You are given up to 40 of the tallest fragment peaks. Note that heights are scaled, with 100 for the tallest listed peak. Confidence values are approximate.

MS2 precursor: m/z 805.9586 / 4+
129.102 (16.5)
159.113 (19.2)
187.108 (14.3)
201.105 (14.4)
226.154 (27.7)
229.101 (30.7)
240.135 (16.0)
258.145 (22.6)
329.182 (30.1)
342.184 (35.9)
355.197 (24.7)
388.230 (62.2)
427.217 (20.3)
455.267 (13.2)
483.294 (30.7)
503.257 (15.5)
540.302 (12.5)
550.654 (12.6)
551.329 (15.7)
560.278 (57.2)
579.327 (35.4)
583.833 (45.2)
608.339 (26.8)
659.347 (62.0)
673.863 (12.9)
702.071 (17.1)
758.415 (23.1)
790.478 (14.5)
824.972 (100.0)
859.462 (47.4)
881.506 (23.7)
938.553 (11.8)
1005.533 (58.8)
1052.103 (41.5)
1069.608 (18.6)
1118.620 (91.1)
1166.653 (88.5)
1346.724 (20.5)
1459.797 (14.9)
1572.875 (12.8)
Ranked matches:
#1 SVAAIHPSLEIPMLIPKEKPPITVVGDVGGR 0.99
Mods: none
Calculated mass: 3219.8053 Da
Error: -0.0 ppm
Protein match: Phosphoribosyl pyrophosphate synthase-associated protein 2 (PRPSAP2, O60256)
Peak identities:
129.102 (16.5) ?
159.113 (19.2) a2
187.108 (14.3) b2
201.105 (14.4) int(PM-CO)
226.154 (27.7) int(PK)
229.101 (30.7) int(PM)
240.135 (16.0) b3-H2O
258.145 (22.6) b3
329.182 (30.1) b4
342.184 (35.9) int(IPM)
355.197 (24.7) int(PKE)
388.230 (62.2) y4
427.217 (20.3) int(PSLE)
455.267 (13.2) int(IPML)
483.294 (30.7) int(PKEK)
503.257 (15.5) y5
540.302 (12.5) int(PSLEI)
550.654 (12.6) ?
551.329 (15.7) a6
560.278 (57.2) y6
579.327 (35.4) b6
583.833 (45.2) y12++
608.339 (26.8) b12++
659.347 (62.0) y7
673.863 (12.9) b13++
702.071 (17.1) ?
758.415 (23.1) y8
790.478 (14.5) ?
824.972 (100.0) y16++
859.462 (47.4) y9
881.506 (23.7) ?
938.553 (11.8) ?
1005.533 (58.8) b10
1052.103 (41.5) y20++
1069.608 (18.6) y11
1118.620 (91.1) b11
1166.653 (88.5) y12
1346.724 (20.5) b13
1459.797 (14.9) b14
1572.875 (12.8) b15

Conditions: The sample material stems from Homo sapiens. The proteins had been digested by trypsin. Ions fragmented via HCD.